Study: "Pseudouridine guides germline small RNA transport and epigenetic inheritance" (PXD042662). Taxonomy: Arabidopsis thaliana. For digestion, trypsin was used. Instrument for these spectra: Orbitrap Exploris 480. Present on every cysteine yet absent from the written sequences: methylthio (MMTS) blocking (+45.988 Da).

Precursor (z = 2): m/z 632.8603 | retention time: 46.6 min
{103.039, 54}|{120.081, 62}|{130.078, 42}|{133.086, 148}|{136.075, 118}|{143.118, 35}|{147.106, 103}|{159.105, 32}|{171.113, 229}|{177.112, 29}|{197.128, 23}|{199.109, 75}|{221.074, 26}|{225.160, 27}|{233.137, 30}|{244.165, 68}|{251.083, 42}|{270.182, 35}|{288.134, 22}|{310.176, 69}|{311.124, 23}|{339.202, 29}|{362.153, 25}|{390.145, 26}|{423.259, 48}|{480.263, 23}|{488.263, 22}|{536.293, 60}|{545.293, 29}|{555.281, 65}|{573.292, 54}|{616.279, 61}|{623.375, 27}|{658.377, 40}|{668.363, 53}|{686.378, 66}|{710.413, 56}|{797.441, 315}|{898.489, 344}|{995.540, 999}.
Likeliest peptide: LGVPTSSSLLYK [very high]
PTMs: none | Theoretical neutral mass: 1263.7075 Da | Intensity explained: 67% | Backbone bonds with an ion: 8 of 11 | Observed mass: 1263.706 Da | Cleavage: one end was not made by the enzyme | Order not shown by the fragments: L1-G2, S8-L9, Y11-K12
Annotation:
Imm-Y	136.075
a_2	143.118
b_2	171.113
internal VP	197.128
internal PT	199.109
b_3	270.182
y_2	310.176
y_3	423.259
internal PTSSSL	573.292
y_5	623.375
y_6	710.413
y_7	797.441
y_8	898.489
y_9	995.540